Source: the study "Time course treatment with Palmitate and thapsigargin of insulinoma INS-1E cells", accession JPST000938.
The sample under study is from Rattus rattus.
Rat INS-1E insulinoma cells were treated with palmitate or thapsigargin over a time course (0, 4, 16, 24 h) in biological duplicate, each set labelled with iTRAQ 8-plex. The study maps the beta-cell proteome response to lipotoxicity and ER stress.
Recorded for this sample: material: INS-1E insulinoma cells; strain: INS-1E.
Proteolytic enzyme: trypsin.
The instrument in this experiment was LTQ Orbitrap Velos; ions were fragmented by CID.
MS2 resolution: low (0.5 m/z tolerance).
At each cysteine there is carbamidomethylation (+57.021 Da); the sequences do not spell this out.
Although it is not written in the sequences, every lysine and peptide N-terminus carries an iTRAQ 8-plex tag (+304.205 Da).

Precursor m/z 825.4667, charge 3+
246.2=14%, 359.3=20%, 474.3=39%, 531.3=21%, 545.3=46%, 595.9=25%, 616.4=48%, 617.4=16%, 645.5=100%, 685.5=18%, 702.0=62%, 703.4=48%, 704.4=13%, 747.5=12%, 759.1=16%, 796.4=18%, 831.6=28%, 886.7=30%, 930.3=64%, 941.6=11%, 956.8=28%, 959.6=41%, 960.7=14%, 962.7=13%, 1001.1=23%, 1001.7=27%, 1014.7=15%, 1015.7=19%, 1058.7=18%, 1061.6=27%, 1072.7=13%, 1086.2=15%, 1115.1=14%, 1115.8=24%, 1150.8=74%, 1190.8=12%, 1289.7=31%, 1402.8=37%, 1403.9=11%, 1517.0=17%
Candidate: VETLSQVEVILQQSAADIAR 0.90
Mods: only the fixed ones
Precursor mass error: +3.6 ppm
Share of listed intensity explained: 83%
Bonds covered: 14 of 19
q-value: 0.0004
Peaks accounted for: 246.2 -> y2+, 359.3 -> y3+, 474.3 -> y4+, 545.3 -> y5+, 595.9 -> b8++, 616.4 -> y6+, 617.4 -> y6+ M+1, 645.5 -> b9++, 702.0 -> b10++, 703.4 -> y7+, 704.4 -> y7+ M+1, 747.5 -> b4+, 831.6 -> y8+, 886.7 -> b13++, 930.3 -> b14++, 941.6 -> y9-H2O+, 956.8 -> b15-H2O++, 959.6 -> y9+, 960.7 -> y9+ M+1, 962.7 -> b6+ or y18-H2O++, 1001.1 -> b16++, 1058.7 -> b17++, 1061.6 -> b7+, 1072.7 -> y10+, 1115.1 -> b18++, 1150.8 -> b19++, 1190.8 -> b8+, 1289.7 -> b9+, 1402.8 -> b10+, 1403.9 -> b10+ M+1